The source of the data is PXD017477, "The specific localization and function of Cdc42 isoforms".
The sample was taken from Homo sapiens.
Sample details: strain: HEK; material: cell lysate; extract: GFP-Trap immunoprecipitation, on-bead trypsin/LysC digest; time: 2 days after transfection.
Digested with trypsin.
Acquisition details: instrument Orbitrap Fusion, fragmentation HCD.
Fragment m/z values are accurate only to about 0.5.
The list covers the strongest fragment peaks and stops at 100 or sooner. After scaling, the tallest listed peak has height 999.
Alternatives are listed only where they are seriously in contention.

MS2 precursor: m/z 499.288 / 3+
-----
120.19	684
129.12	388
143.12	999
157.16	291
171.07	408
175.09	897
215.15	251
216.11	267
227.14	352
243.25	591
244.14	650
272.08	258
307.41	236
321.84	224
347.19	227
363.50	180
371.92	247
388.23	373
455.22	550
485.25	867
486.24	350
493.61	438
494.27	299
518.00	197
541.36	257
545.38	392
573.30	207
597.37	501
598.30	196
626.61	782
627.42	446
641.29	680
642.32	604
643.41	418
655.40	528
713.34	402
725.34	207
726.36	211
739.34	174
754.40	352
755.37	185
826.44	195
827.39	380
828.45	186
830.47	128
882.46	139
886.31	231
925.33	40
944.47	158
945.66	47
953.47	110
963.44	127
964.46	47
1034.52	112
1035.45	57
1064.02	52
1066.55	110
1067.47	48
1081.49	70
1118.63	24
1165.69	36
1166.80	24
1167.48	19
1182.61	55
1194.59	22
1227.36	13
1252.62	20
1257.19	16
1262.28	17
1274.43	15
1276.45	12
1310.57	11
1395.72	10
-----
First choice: SRYSFIQALVRR (99%)
PTMs: none | Share of listed intensity explained: 40% | Bond coverage: 10 of 11 | Protein's organism: Homo sapiens | Measured neutral mass: 1494.842 Da | Order taken from the database: S1-R2
Explained peaks:
m/z 120.19: imm. F
m/z 157.16: y1-H2O or y2-H2O++
m/z 175.09: y1
m/z 216.11: a2
m/z 227.14: b2-NH3
m/z 244.14: b2
m/z 371.92: y6++
m/z 493.61: prec-H2O+++
m/z 494.27: b4
m/z 545.38: y9++
m/z 597.37: y5-NH3
m/z 598.30: y5-NH3 iso1
m/z 626.61: y10++
m/z 641.29: b5
m/z 754.40: b6
m/z 755.37: b6 iso1
m/z 882.46: b7
m/z 953.47: b8
m/z 1066.55: b9
m/z 1067.47: b9 iso1
m/z 1165.69: b10
m/z 1166.80: b10 iso1
m/z 1252.62: y10